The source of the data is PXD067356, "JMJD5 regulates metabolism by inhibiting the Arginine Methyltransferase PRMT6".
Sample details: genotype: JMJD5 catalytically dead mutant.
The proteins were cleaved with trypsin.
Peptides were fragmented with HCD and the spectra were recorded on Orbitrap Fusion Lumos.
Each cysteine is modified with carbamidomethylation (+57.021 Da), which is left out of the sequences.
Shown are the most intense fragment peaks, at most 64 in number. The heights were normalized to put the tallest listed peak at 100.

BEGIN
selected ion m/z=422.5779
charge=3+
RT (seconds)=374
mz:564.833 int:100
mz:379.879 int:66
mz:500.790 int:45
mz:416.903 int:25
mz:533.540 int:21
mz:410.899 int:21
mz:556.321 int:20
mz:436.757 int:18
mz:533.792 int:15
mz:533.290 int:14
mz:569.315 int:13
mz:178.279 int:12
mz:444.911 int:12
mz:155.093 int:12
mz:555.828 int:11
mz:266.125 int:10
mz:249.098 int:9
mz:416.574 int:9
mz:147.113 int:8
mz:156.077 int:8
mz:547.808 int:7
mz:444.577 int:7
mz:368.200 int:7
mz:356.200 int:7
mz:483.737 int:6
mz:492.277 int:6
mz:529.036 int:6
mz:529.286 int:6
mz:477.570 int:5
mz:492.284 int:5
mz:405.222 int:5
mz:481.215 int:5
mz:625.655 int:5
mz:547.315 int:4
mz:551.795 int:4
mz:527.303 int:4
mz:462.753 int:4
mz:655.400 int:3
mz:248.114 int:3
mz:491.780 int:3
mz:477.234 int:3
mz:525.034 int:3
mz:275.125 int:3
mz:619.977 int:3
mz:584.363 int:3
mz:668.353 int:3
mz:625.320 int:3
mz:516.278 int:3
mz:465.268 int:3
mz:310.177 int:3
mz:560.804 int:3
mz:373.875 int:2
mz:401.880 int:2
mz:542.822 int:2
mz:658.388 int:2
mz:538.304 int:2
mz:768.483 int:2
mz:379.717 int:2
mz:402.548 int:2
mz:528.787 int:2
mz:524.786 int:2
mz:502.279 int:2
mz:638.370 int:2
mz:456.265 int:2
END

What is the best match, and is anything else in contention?
HQTNLARRAAK
Estimated probability: 98%
Not ruled out: nothing close

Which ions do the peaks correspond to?
y1 147.113 | b2-H2O 248.114 | b2-NH3 249.098 | b2 266.125 | precursor-H2O+++ 416.574 | precursor-NH3+++ 416.903 | b4 481.215 | b9-NH3++ 516.278 | b9++ 524.786 | b10-NH3++ 551.795 | y10-H2O++ 555.828 | y10-NH3++ 556.321 | y10++ 564.833 | y5-NH3 584.363 | y6-NH3 655.400 | y7-NH3 768.483

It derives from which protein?
Splicing factor 3A subunit 2 (SF3A2, Q15428, Homo sapiens), residues 78 to 88 (other genes whose proteins hold it: 1).

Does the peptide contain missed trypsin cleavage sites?
Missed after R7 and R8; count 2.

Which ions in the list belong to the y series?
y1 and y10.

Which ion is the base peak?
m/z 564.833: y10++, the last 10 residues (QTNLARRAAK), charge 2+.